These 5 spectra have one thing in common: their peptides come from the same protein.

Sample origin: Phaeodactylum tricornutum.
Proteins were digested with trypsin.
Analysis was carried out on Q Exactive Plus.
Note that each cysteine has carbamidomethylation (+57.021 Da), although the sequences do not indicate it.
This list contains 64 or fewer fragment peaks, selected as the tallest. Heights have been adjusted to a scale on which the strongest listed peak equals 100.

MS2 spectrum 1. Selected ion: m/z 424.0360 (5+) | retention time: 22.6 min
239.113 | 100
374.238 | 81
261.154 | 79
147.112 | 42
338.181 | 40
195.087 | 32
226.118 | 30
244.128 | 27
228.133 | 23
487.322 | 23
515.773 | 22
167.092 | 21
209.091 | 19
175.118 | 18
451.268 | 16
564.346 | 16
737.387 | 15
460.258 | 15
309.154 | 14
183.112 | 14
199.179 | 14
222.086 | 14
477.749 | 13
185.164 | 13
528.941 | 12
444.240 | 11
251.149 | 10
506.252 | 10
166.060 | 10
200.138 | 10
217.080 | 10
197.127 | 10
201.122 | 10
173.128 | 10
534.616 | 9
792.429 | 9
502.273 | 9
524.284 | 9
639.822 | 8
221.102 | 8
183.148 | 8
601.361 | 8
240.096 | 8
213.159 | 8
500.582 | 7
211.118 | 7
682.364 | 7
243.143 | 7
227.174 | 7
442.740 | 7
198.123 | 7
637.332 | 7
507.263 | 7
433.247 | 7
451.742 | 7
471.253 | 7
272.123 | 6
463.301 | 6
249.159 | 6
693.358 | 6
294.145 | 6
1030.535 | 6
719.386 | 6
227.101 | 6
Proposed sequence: THVILHSNQKDENLLINK
Confidence in the match: firm, 99%
Assigned peaks:
147.112,y1
261.154,y2
374.238,y3
487.322,y4
239.113,b2
338.181,b3
451.268,b4
564.346,b5
451.742,b8 2+
1030.535,b9
515.773,b9 2+
637.332,b11 2+
506.252,b13 3+
243.143,y2-H2O
244.128,y2-NH3
471.253,y8-NH3 2+
221.102,b2-H2O
442.740,b8-H2O 2+
507.263,b9-NH3 2+
211.118,a2
185.164,internal VI-CO
199.179,internal IL-CO
200.138,internal NL-CO
213.159,internal VI
227.174,internal IL
228.133,internal NL
251.149,internal LH
463.301,internal HVIL

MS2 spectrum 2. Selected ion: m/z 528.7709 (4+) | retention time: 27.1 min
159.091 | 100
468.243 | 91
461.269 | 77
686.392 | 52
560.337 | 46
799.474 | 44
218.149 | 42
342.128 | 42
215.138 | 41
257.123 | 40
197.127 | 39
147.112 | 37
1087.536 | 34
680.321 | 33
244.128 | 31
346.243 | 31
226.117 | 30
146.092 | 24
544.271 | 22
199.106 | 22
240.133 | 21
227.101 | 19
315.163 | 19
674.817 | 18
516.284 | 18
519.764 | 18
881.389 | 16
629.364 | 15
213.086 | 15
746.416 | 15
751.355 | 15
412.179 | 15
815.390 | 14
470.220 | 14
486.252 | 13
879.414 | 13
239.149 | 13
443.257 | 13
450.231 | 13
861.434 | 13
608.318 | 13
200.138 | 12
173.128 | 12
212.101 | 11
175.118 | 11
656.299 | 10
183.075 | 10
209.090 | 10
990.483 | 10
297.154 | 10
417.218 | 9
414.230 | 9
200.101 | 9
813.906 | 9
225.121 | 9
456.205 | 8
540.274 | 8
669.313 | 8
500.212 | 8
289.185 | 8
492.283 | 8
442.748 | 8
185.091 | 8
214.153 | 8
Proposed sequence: EIKDPDAQKPEDWVDKAK
Confidence in the match: firm, 99%
Assigned peaks:
147.112,y1
218.149,y2
346.243,y3
461.269,y4
560.337,y5
746.416,y6
861.434,y7
990.483,y8
1087.536,y9
544.271,y9 2+
608.318,y10 2+
813.906,y14 2+
486.252,b4
200.138,y2-H2O
443.257,y4-H2O
225.121,b2-H2O
468.243,b4-H2O
680.321,b6-H2O
751.355,b7-H2O
879.414,b8-H2O
674.817,b12-H2O 2+
215.138,a2
185.091,internal DP-CO
199.106,internal PE-CO
200.101,internal AQ
209.090,internal PE-H2O
213.086,internal DP
227.101,internal PE
244.128,internal KD
315.163,internal DKA
342.128,internal PED
412.179,internal PDAQ
414.230,internal VDKA
456.205,internal KDPD
470.220,internal KPED
540.274,internal PDAQK
159.091,W immonium

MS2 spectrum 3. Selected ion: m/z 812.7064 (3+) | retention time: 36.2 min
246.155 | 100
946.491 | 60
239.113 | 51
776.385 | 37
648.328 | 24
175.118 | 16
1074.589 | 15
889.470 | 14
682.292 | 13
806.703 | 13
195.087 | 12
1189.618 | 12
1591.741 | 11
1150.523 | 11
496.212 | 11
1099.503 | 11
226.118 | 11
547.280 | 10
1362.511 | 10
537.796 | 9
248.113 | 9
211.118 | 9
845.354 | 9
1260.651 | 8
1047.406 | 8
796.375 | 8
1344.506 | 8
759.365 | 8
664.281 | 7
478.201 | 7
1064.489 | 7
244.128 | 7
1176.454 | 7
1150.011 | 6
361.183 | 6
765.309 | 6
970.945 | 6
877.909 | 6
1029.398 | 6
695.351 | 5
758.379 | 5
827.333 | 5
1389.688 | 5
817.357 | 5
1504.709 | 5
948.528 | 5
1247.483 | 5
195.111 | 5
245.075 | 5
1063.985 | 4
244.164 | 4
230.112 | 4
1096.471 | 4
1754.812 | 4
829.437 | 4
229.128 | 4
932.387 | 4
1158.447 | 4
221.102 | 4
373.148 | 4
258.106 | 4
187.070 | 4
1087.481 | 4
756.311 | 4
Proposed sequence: HTAGEWYSDEADKGIQTSVDAR
Confidence in the match: firm, 99%
Assigned peaks:
175.118,y1
246.155,y2
361.183,y3
547.280,y5
648.328,y6
776.385,y7
889.470,y8
946.491,y9
1074.589,y10
537.796,y10 2+
1189.618,y11
1260.651,y12
1389.688,y13
695.351,y13 2+
1504.709,y14
1591.741,y15
796.375,y15 2+
1754.812,y16
877.909,y16 2+
970.945,y17 2+
1063.985,y19 2+
1099.503,y20 2+
1150.011,y21 2+
239.113,b2
496.212,b5
682.292,b6
845.354,b7
932.387,b8
1047.406,b9
1176.454,b10
1247.483,b11
1362.511,b12
229.128,y2-NH3
758.379,y7-H2O
759.365,y7-NH3
221.102,b2-H2O
478.201,b5-H2O
664.281,b6-H2O
827.333,b7-H2O
1029.398,b9-H2O
1158.447,b10-H2O
1344.506,b12-H2O
765.309,b14-H2O 2+
211.118,a2
817.357,a7
806.703,precursor-H2O 3+
187.070,internal GE
230.112,internal QT
244.128,internal DK
245.075,internal DE
258.106,internal AGE
373.148,internal GEW
1064.489,y19 2+ isotope

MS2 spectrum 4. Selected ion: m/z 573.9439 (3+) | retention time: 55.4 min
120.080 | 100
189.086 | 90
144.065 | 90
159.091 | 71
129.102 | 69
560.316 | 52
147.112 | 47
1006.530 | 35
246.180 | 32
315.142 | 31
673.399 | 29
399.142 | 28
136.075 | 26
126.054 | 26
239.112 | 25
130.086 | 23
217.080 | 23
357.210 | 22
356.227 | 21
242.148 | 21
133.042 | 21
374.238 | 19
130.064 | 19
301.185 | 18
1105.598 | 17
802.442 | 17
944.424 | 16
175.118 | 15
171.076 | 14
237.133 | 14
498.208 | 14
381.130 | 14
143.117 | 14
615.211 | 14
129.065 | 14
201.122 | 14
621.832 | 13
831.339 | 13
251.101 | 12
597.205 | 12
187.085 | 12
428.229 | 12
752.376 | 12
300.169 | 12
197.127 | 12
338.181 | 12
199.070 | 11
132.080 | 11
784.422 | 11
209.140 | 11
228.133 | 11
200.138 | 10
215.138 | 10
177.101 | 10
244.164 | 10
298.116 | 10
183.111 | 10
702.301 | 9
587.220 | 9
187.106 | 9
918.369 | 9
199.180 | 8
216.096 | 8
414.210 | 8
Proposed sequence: DTCTHVGFELWQVK
Confidence in the match: firm, 99%
Assigned peaks:
147.112,y1
246.180,y2
374.238,y3
560.316,y4
673.399,y5
802.442,y6
1006.530,y8
1105.598,y9
621.832,y10 2+
752.376,y12 2+
217.080,b2
615.211,b5
918.369,b8
129.102,y1-H2O
130.086,y1-NH3
356.227,y3-H2O
357.210,y3-NH3
199.070,b2-H2O
597.205,b5-H2O
189.086,a2
587.220,a5
200.138,internal QV-CO
209.140,internal HV-CO
228.133,internal QV
237.133,internal HV
239.112,internal TH
300.169,internal LW
315.142,internal WQ
338.181,internal THV
381.130,internal CTH-H2O
399.142,internal CTH
414.210,internal WQV
428.229,internal LWQ
498.208,internal CTHV
120.080,F immonium
133.042,C(cam) immonium
159.091,W immonium

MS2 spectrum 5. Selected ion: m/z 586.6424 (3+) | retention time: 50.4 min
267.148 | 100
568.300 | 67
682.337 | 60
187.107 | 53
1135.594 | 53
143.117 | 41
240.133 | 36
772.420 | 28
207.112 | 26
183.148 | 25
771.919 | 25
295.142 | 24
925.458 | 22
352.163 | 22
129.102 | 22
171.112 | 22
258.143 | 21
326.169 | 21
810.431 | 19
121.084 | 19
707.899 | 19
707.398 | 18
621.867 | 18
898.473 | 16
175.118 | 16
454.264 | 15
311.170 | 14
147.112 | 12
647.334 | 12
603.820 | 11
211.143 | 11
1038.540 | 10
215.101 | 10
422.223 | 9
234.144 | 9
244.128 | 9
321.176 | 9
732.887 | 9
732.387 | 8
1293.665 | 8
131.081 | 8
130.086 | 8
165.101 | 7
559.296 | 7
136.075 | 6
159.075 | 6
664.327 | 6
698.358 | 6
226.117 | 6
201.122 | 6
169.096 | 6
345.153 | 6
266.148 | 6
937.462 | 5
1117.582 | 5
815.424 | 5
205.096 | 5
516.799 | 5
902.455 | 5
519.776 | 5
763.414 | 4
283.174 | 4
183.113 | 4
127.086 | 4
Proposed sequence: FFGISAPLDKPYTSSK
Confidence in the match: firm, 99%
Assigned peaks:
147.112,y1
234.144,y2
321.176,y3
422.223,y4
682.337,y6
810.431,y7
925.458,y8
1038.540,y9
519.776,y9 2+
1135.594,y10
568.300,y10 2+
603.820,y11 2+
1293.665,y12
647.334,y12 2+
732.387,y14 2+
295.142,b2
352.163,b3
129.102,y1-H2O
130.086,y1-NH3
664.327,y6-H2O
1117.582,y10-H2O
559.296,y10-H2O 2+
267.148,a2
131.081,internal SA-CO
143.117,internal GI-CO
159.075,internal SA
169.096,internal AP
171.112,internal GI
183.113,internal IS-H2O
183.148,internal PL-CO
201.122,internal IS
205.096,internal FG
211.143,internal PL
240.133,internal GIS-H2O
244.128,internal DK
258.143,internal GIS
326.169,internal PLD
454.264,internal PLDK
136.075,Y immonium
732.887,y14 2+ isotope

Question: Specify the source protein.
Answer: Calreticulin (PHATRDRAFT_41172, B7GDH4).

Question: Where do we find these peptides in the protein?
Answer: HTAGEWYSDEADKGIQTSVDAR (53-74), FFGISAPLDKPYTSSK (75-90), THVILHSNQKDENLLINK (149-166), EIKDPDAQKPEDWVDKAK (214-231), DTCTHVGFELWQVK (319-332).

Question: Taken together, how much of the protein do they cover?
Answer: 23% of the sequence (88 out of 390 residues).